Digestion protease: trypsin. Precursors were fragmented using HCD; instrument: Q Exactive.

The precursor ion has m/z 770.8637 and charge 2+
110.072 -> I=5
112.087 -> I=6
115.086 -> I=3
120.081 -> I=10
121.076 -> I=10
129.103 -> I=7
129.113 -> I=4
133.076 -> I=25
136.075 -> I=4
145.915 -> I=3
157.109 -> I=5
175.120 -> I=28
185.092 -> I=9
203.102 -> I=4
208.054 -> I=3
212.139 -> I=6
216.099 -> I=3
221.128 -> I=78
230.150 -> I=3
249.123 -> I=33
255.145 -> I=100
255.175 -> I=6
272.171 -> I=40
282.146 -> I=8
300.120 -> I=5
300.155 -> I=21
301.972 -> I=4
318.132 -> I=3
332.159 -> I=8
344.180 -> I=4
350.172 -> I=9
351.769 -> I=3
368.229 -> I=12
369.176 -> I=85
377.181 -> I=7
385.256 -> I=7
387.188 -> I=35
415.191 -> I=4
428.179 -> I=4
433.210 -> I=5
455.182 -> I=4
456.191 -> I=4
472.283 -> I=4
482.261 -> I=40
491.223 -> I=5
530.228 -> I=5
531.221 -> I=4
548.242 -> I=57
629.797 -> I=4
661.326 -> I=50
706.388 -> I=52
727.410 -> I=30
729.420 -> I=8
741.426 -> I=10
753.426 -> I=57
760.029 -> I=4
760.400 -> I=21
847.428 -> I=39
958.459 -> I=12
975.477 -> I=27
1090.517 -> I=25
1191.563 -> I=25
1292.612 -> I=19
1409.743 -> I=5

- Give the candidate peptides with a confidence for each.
  TFTTDQSVIGNSDR
Probability correct: 0.99

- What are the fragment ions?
  a2 = 221.128, y5 = 548.242, y6 = 661.326, y8 = 847.428, b2 = 249.123, y1 = 175.120, y9 = 975.477, y10 = 1090.517, y11 = 1191.563, y7 = 760.400, y12 = 1292.612, y9-17 = 958.459, immonium F = 120.081, b3 = 350.172, int(TT-18) = 185.092, b3-18 = 332.159, y3 = 377.181, immonium R-17 = 112.087, b4-18 = 433.210, y1-18 = 157.109, int(TTD-18) = 300.120, y5-18 = 530.228, y4 = 491.223, y5-17 = 531.221, immonium R = 129.113, int(TT) = 203.102, int(TTD) = 318.132, int(QS) = 216.099

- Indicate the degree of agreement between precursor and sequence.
  Against the calculated m/z of 770.8655, the error is -2.4 ppm.

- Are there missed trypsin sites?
  The peptide contains none.

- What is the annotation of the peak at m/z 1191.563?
  Assignment for m/z 1191.563: y11, i.e. the last 11 residues (TDQSVIGNSDR), charge 1+.